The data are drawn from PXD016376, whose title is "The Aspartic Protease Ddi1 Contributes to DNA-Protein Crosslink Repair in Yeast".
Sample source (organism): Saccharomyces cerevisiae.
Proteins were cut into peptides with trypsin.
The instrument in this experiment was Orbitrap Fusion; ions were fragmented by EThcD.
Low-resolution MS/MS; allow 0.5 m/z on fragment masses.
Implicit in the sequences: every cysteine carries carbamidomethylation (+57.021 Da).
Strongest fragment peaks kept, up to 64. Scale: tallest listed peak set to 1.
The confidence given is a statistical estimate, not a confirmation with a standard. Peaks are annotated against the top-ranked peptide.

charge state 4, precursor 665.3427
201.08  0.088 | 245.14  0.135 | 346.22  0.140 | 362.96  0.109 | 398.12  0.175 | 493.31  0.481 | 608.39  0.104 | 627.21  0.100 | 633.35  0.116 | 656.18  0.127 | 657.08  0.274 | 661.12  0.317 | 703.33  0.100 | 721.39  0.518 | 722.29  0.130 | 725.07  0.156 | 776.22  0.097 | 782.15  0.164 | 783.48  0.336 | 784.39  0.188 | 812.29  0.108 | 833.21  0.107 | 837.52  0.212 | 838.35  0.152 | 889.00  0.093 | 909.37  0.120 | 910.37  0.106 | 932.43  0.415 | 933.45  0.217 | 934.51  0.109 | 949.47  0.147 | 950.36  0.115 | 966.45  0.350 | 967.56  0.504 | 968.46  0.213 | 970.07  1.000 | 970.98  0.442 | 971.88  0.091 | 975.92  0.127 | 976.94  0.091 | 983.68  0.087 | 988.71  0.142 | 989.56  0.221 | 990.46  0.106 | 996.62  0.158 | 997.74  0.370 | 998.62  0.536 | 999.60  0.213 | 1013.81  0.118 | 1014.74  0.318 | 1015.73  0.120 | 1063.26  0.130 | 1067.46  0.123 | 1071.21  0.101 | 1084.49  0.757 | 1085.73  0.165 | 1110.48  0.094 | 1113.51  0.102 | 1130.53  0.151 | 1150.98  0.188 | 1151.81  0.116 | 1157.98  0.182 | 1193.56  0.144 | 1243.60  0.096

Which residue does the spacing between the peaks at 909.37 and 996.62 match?
The step is 87.25; serine (S) has residue mass 87.03 and matches it.

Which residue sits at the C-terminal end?
K, lysine.

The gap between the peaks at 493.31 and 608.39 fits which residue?
Observed difference: 115.08. Matching residue: aspartate (D). Residue mass: 115.03.

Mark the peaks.
y6 = 812.29; y9 = 1113.51; y13++ = 783.48; z5 = 633.35; z7 = 909.37; z8 = 996.62; z16++ = 970.07; z18++ = 1084.49; c3 = 346.22; c4 = 493.31; c5 = 608.39; c6 = 721.39; c9 = 1110.48; c12++ = 725.07; c13++ = 782.15; c16++ = 932.43; z2 or c2 = 245.14; p-H2O++++ = 661.12

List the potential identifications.
KVTFDIEPYKPINTSLYLCDNK - very strong, 99%